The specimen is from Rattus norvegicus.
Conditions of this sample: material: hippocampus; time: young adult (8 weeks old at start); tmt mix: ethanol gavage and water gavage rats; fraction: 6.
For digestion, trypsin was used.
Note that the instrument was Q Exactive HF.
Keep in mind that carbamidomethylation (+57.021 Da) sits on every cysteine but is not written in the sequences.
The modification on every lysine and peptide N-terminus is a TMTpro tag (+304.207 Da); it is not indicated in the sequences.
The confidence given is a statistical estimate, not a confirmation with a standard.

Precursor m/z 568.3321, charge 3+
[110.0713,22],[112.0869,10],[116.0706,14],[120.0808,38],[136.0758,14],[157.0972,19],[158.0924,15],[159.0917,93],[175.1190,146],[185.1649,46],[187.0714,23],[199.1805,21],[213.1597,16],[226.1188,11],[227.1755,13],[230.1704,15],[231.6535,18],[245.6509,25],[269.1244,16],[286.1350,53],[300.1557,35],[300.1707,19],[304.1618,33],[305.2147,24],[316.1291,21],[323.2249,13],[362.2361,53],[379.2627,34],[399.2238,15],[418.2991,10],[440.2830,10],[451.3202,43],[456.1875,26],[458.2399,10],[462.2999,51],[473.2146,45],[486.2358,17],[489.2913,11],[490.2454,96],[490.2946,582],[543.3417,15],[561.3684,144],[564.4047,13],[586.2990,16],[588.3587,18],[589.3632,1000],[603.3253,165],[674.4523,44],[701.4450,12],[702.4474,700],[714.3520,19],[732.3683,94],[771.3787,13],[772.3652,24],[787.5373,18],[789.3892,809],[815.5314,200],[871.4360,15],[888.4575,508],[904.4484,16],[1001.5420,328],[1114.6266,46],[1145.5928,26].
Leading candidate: GQVLLVGELWER - almost certain
Chemical formula: C72[13C]7H128N18[15N]2O21 | Monoisotopic mass: 1701.9738 Da | Mass error: +0.4 ppm | Matched intensity: 92% | Cleavages seen: 11 of 11 | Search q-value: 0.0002 | Protein match: Similar to human chromosome 2 open reading frame 72 (C9h2orf72, D4A6R4) | Species: Rattus norvegicus | Observed mass: 1701.974 Da | Stretches of unproven order: none
Annotation:
mz,ion
589.3632,b3+
789.3892,y6+
702.4474,b4+
490.2946,b2+
888.4575,y7+
1001.5420,y8+
815.5314,b5+
603.3253,y4+
175.1190,y1+
561.3684,a3+
490.2454,y3+
732.3683,y5+
159.0917,W immonium
362.2361,b1+
462.2999,a2+
1114.6266,y9+
185.1649,internal-VL-CO
473.2146,y3-NH3+
674.4523,a4+
300.1557,internal-GEL
304.1618,y2+
772.3652,y6-NH3+
305.2147,intact tag
187.0714,internal-GE
316.1291,internal-WE
199.1805,internal-LL-CO
714.3520,y5-H2O+
157.0972,internal-VG
300.1707,internal-LW
787.5373,a5+
486.2358,internal-GELW
213.1597,internal-VL
586.2990,y4-NH3+
399.2238,internal-LVGE
158.0924,y1-NH3+
871.4360,y7-NH3+
771.3787,y6-H2O+
227.1755,internal-LL
112.0869,R-NH3 immonium